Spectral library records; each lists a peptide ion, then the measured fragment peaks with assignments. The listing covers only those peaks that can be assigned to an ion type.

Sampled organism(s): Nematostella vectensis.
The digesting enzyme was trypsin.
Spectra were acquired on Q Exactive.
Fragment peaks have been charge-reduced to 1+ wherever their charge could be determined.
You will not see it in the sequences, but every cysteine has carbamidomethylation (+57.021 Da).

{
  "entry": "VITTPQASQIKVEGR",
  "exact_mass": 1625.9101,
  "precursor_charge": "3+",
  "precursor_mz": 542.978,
  "mz_values": [175.106, 175.121, 185.092, 185.165, 198.124, 203.103, 213.160, 226.118, 232.140, 297.156, 361.183, 588.344, 701.429, 829.486, 916.520, 987.562, 1098.591, 1115.615, 1195.649, 1212.669, 1313.717, 1414.762],
  "intensity_values": [3, 2, 2, 31, 2, 4, 12, 8, 6, 3, 3, 5, 4, 3, 7, 4, 4, 7, 4, 100, 10, 17],
  "assignment": ["int(TT-CO)", "y1", "int(TT-H2O)", "a2", "int(PQ-CO)", "int(TT)", "b2", "int(PQ)", "y2", "int(PQA)", "y3", "y5", "y6", "y7", "y8", "y9", "y10-NH3", "y10", "y11-NH3", "y11", "y12", "y13"]
}
P(correct): 0.99

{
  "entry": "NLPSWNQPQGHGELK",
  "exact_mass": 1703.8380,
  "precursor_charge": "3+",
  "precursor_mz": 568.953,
  "mz_values": [129.102, 130.086, 147.113, 157.097, 159.092, 185.092, 200.139, 228.134, 260.197, 274.118, 446.260, 485.214, 613.272, 640.341, 865.454, 976.485, 1107.556, 1276.601, 1293.630, 1380.664, 1460.688, 1477.717],
  "intensity_values": [14, 5, 13, 6, 17, 9, 100, 12, 19, 8, 10, 7, 10, 11, 63, 8, 10, 5, 10, 17, 12, 80],
  "assignment": ["y1-H2O", "y1-NH3", "y1", "int(PS-CO)", "immonium W", "int(PS)", "a2", "b2", "y2", "int(SW)", "y4", "int(PSWN)", "int(PSWNQ)", "y6", "y8", "y9-NH3", "y10", "y11-NH3", "y11", "y12", "y13-NH3", "y13"]
}
P(correct): 0.99

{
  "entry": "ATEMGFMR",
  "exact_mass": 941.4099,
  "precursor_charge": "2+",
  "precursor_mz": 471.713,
  "mz_values": [74.061, 102.055, 120.081, 145.097, 155.081, 173.092, 175.119, 284.124, 306.159, 510.249, 641.290, 770.330],
  "intensity_values": [19, 49, 49, 70, 51, 48, 57, 37, 25, 100, 81, 46],
  "assignment": ["immonium T", "immonium E", "immonium F", "a2", "b2-H2O", "b2", "y1", "b3-H2O", "y2", "y4", "y5", "y6"]
}
P(correct): 0.99

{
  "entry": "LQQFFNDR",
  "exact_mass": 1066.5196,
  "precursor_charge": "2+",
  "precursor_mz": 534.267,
  "mz_values": [120.081, 175.119, 225.123, 242.150, 370.209, 551.258, 698.325, 809.359, 826.383, 936.432, 937.416],
  "intensity_values": [51, 27, 20, 41, 7, 27, 48, 22, 100, 28, 20],
  "assignment": ["immonium F", "y1", "b2-NH3", "b2", "b3", "y4", "y5", "y6-NH3", "y6", "y7-H2O", "y7-NH3"]
}
P(correct): 0.99

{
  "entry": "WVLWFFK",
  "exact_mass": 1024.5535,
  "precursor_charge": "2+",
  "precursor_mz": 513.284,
  "mz_values": [72.081, 84.081, 86.097, 120.081, 129.102, 130.086, 147.113, 159.092, 258.160, 272.176, 276.170, 286.155, 294.181, 300.170, 334.154, 399.240, 441.247, 447.240, 627.329, 740.413, 839.478],
  "intensity_values": [12, 15, 66, 20, 21, 11, 31, 93, 100, 3, 5, 23, 43, 32, 7, 10, 48, 19, 25, 61, 24],
  "assignment": ["immonium V", "immonium K-NH3", "immonium L/I", "immonium F", "y1-H2O", "y1-NH3", "y1", "immonium W", "a2", "int(LW-CO)", "y2-H2O", "b2", "y2", "int(LW)", "int(WF)", "b3", "y3", "int(LWF)", "y4", "y5", "y6"]
}
P(correct): 0.99